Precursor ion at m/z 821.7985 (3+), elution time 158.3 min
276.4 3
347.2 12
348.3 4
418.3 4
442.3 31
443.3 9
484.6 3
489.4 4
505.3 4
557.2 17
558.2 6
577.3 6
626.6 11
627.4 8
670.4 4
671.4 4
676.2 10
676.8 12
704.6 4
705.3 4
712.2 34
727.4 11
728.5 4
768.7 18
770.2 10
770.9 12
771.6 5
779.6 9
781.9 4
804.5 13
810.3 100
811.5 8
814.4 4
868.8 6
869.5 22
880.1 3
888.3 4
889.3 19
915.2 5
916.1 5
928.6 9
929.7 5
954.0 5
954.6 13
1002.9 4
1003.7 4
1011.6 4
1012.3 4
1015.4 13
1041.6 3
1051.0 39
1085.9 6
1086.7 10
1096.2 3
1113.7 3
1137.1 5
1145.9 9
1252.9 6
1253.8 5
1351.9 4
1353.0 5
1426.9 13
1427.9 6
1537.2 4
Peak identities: 442.3 (y4); 443.3 (y4 isotope); 557.2 (y5); 558.2 (y5 isotope); 626.6 (b11^2+); 670.4 (y6); 676.8 (b12^2+); 712.2 (b13^2+); 727.4 (y7); 728.5 (y7 isotope); 768.7 (b14^2+); 814.4 (y8); 869.5 (y18^2+ or b16^2+); 928.6 (y9); 929.7 (y9 isotope); 1011.6 (b19^2+); 1041.6 (y10); 1051.0 (b20-H2O^2+); 1086.7 (b21-H2O^2+); 1252.9 (b11); 1253.8 (b11 isotope); 1351.9 (b12); 1353.0 (b12 isotope)
Interpretation: (+229.16)-GQPLTGAIDAVVALNSGLDPAVR (confidence 90%)
Precursor error: +1.7 ppm | Explained intensity: 43% | Protein: Ubiquitin-activating enzyme E1 1 (PAPYR_7230, A0ABQ8UG07) | Location: 282-304 | Species: Paratrimastix pyriformis

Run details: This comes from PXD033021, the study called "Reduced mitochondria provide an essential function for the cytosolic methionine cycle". Source organism: Paratrimastix pyriformis. The proteins underwent trypsin digestion. Tandem mass spectra were obtained on Orbitrap Fusion by means of CID fragmentation. Fragment m/z values are accurate only to about 0.5.